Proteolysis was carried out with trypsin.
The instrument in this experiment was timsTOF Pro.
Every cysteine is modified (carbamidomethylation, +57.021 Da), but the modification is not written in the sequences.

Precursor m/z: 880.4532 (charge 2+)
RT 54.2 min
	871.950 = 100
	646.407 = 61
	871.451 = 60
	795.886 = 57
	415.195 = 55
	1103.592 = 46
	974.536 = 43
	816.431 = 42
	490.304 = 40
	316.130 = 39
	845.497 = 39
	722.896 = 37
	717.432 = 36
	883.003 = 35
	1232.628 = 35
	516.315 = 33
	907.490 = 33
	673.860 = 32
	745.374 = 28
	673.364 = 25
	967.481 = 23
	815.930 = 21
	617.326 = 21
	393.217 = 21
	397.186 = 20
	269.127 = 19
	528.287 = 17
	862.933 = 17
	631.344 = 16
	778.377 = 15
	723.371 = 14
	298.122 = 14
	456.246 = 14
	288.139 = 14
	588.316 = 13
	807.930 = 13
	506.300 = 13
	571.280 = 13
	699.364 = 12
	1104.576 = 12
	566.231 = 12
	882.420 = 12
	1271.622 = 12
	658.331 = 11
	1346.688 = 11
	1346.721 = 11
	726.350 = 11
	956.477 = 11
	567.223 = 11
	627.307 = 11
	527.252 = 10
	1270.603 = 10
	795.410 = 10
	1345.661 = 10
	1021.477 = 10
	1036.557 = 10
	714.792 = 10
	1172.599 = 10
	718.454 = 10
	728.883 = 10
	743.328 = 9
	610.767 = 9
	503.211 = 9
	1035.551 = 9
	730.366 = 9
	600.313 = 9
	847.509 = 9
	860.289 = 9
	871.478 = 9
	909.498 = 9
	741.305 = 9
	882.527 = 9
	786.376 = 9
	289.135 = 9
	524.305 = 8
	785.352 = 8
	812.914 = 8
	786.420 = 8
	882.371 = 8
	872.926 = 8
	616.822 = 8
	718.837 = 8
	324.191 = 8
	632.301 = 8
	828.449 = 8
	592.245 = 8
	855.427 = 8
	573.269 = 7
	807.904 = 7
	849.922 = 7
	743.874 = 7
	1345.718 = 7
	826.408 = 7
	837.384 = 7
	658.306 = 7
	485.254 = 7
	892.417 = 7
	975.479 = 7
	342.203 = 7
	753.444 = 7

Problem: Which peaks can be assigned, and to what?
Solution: 288.139 is a2, 298.122 is b2-H2O, 316.130 is b2, 324.191 is internal-VLE-H2O, 342.203 is internal-VLE, 397.186 is b3-H2O, 415.195 is b3, 490.304 is y4, 528.287 is b4, 616.822 is y10²⁺, 646.407 is y5, 673.364 is y11²⁺, 673.860 is y11²⁺ isotope, 717.432 is y6, 722.896 is y12²⁺, 786.376 is b6, 815.930 is y13²⁺, 871.451 is parent-H2O²⁺, 871.950 is parent-NH3²⁺, 974.536 is y8, 1103.592 is y9, 1232.628 is y10, 1270.603 is b10, 1345.718 is y11, 1346.721 is y11 isotope

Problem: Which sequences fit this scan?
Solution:
  EWVLEEQEARPFVK: 0.98

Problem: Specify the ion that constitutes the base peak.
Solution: mz=871.950; ion=parent-NH3²⁺; description=the whole peptide after loss of ammonia

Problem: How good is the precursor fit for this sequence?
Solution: The theoretical value, m/z 880.4543, yields a relative error of -1.3 ppm.

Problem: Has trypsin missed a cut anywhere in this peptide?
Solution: Zero.

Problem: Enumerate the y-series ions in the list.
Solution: y4, y5, y6, y8, y9, y10, y11, y12 and y13.